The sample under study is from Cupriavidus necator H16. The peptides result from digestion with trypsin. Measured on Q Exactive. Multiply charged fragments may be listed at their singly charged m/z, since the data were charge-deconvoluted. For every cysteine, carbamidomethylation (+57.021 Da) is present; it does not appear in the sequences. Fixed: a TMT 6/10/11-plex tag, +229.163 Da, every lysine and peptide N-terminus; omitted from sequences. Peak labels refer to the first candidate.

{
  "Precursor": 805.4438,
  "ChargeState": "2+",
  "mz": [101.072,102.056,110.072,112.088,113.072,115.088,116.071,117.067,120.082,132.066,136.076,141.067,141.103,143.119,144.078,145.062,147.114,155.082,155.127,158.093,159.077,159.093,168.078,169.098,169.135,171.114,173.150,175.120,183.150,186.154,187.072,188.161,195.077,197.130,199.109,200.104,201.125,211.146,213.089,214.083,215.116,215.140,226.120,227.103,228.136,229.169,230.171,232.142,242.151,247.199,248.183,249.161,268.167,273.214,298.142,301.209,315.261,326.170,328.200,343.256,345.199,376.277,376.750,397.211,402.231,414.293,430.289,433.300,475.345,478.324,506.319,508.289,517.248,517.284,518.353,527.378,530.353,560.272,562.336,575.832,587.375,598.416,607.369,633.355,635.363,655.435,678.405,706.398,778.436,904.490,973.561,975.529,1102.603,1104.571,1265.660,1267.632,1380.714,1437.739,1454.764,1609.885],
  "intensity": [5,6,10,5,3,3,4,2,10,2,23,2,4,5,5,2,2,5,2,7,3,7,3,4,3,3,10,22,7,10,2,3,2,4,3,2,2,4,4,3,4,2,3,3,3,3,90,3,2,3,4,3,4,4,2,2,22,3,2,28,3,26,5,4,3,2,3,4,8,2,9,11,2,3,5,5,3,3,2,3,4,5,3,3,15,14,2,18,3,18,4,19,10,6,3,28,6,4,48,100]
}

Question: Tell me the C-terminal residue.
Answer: Arginine [R].

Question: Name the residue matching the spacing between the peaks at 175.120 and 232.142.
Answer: The match is glycine (G): gap 57.022, residue mass 57.021.

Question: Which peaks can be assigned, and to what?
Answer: 175.12 -> y1 +R; 232.14 -> y2 +G; 508.29 -> y4 +YI; 904.49 -> y8; 975.53 -> y9 +A; 1104.57 -> y10 +E; 1267.63 -> y11 +Y; 343.26 -> b1 +I; 506.32 -> b2 +Y; 635.36 -> b3 +E; 706.40 -> b4 +A; 973.56 -> b7 +PLG; 1102.60 -> b8 +E; 1265.66 -> b9 +Y; 158.09 -> y1-17; 215.12 -> y2-17; 328.20 -> y3-17; 315.26 -> a1; 478.32 -> a2; 607.37 -> a3; 678.41 -> a4; 1609.89 -> prec; 268.17 -> int PLG; 298.14 -> int EAP; 397.21 -> int PLGE; 560.27 -> int PLGEY; 102.06 -> imm E; 112.09 -> imm R-17; 136.08 -> imm Y; 230.17 -> whole tag

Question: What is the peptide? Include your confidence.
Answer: IYEAPLGEYIGR [0.99]

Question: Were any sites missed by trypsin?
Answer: Count: 0.

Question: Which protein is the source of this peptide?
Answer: Cyclic nucleotide-binding domain-containing protein (hoxI, Q79IN9), residues 13 to 24.

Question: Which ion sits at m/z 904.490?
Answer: That peak, m/z 904.490, is y8: the last 8 residues (PLGEYIGR), charge 1+.